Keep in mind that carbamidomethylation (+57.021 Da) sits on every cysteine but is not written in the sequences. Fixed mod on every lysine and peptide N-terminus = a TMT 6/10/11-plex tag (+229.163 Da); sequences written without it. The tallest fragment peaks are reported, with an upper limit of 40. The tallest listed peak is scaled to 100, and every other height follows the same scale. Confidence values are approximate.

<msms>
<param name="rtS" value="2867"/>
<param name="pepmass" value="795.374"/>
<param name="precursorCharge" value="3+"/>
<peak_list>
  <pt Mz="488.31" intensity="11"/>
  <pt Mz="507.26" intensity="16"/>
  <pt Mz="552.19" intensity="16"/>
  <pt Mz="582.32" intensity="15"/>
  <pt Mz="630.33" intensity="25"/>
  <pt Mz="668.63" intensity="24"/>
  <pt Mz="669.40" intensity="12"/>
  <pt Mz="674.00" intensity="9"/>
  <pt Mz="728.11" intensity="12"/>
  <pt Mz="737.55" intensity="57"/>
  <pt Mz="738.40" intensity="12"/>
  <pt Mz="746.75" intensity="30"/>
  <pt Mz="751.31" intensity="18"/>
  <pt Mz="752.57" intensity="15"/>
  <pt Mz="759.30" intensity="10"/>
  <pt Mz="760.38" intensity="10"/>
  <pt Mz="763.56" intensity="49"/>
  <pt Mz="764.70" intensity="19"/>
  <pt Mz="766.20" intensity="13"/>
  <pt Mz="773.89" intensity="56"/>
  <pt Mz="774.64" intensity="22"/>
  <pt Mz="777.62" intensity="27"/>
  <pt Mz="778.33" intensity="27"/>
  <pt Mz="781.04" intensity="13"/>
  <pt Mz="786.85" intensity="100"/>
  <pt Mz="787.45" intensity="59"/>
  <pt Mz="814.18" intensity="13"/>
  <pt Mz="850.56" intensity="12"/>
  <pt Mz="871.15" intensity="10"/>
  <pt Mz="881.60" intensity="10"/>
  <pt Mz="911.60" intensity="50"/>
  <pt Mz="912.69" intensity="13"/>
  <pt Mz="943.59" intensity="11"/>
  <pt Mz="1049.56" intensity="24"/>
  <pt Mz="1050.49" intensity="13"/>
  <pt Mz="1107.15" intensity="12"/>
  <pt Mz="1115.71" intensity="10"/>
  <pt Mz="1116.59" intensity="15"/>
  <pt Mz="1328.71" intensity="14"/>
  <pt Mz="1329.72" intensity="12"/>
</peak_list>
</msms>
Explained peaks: 582.32 y4, 766.20 y6 +PS, 881.60 y7 +D, 737.55 y13²⁺, 786.85 y14²⁺ +V, 871.15 y16²⁺ +PA, 911.60 b8, 668.63 b12²⁺, 752.57 b14²⁺ +PA, 943.59 b18-H3PO4²⁺, 1049.56 y9 or y20²⁺, 912.69 b8 M+1
Candidate sequences: {"GGQGDPAVPAQQPADPST[Phospho]PER": "40%", "GGQGDPAVPAQQPADPS[Phospho]TPER": "30%"}
Same sequence; the site is what is uncertain.

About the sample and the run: The sample under study is from Homo sapiens. Enzymatic digestion was performed using trypsin. The instrument was Orbitrap Fusion Lumos, and the fragmentation method was CID. Fragment tolerance: 0.5 m/z.